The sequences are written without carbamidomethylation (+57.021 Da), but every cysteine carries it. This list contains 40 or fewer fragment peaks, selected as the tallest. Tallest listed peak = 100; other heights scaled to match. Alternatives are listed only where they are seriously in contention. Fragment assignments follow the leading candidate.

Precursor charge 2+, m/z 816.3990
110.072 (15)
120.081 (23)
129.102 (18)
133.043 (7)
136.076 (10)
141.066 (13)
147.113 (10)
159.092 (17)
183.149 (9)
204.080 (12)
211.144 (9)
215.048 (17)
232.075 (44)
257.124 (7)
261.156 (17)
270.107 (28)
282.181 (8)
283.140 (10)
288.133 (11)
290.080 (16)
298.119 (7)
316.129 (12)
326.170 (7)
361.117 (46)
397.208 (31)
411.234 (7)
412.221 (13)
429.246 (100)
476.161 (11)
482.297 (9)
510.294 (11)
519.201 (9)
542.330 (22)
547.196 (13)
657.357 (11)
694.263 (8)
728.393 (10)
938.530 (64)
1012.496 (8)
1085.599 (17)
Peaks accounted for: y1+ at 147.113, y2+ at 261.156, y4+ at 429.246, y5+ at 542.330, y6+ at 657.357, y7+ at 728.393, y9+ at 938.530, y10+ at 1085.599, b2+ at 232.075, b3+ at 361.117, b4+ at 547.196, b5+ at 694.263, y1-H2O+ at 129.102, y4-H2O+ at 411.234, y4-NH3+ at 412.221, a2+ at 204.080, a4+ at 519.201, internal PL-CO at 183.149, internal PL at 211.144, internal PLA at 282.181, internal PAN at 283.140, internal EW-CO at 288.133, internal CE at 290.080, internal EW-H2O at 298.119, internal EW at 316.129, internal DLP at 326.170, internal PLAD at 397.208, internal CEW at 476.161, internal PLADL at 510.294, imm(F) at 120.081, imm(C(cam)) at 133.043, imm(W) at 159.092
Call: ACEWFPLADLPANK (99%)
Modifications: only the fixed ones; Error: +1.3 ppm; Backbone bonds with an ion: 10 of 13; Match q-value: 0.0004; Order taken from the database: A1-C2, P6-L7, P11-A12

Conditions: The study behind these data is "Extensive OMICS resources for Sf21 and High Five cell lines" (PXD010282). Species in the dataset: Spodoptera frugiperda and Trichoplusia ni. Sample details: strain: Sf21; material: cells; extract: tryptic peptides, high pH reversed-phase prefractionated; method: MaxQuant Andromeda peak list, HCD FTMS. The proteins underwent trypsin digestion. Where isotope peaks gave a fragment's charge, it was converted to its singly charged m/z.